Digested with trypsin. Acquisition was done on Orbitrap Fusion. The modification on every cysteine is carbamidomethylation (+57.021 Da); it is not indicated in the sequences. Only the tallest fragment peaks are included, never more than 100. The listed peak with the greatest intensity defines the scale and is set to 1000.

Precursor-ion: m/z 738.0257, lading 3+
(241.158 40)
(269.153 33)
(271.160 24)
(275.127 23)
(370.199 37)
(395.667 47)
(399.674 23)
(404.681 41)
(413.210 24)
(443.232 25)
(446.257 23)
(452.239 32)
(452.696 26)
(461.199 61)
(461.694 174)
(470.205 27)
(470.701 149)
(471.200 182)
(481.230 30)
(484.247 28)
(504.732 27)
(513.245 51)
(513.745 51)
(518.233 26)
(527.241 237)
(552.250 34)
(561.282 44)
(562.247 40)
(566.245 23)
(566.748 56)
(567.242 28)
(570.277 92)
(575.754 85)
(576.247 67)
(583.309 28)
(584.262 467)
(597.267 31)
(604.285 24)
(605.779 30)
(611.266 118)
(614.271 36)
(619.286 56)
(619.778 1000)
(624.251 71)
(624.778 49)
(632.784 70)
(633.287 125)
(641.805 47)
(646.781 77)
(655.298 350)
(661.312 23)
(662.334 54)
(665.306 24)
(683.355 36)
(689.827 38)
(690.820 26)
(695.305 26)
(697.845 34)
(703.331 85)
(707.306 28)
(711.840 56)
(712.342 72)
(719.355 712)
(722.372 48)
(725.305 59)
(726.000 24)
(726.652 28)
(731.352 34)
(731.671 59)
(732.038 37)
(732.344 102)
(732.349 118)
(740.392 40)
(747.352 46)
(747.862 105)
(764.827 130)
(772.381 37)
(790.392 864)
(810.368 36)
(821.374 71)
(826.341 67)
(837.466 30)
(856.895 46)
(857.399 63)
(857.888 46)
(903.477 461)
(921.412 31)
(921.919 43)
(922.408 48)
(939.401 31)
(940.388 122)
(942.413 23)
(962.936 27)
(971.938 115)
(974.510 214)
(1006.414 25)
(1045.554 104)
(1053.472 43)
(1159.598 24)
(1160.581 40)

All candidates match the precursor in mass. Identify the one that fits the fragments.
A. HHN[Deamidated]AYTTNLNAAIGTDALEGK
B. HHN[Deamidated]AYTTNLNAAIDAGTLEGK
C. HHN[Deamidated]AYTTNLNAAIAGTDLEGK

C: HHN[Deamidated]AYTTNLNAAIAGTDLEGK. The counts of b and y ions that match are 19 for A, 19 for B and 23 for C.

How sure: good, 95%
Marked peaks:
275.127	b2
413.210	int. NLNA
443.232	y9-H2O(2+)
446.257	y4
452.239	y9(2+)
461.694	b8-H2O(2+)
470.701	b8(2+)
518.233	b9-H2O(2+)
527.241	b9(2+)
561.282	y5
575.754	b10-NH3(2+)
584.262	b10(2+)
611.266	b11-NH3(2+)
619.778	b11(2+)
624.251	b5
646.781	b12-NH3(2+)
655.298	b12(2+)
662.334	y6
703.331	b13-NH3(2+)
711.840	b13(2+)
712.342	b13(2+)+i
719.355	y7
725.305	b6
732.349	prec-NH3(3+)
747.352	b14(2+)
772.381	y8-H2O
790.392	y8
826.341	b7
903.477	y9
940.388	b8
974.510	y10
1045.554	y11
1053.472	b9
1159.598	y12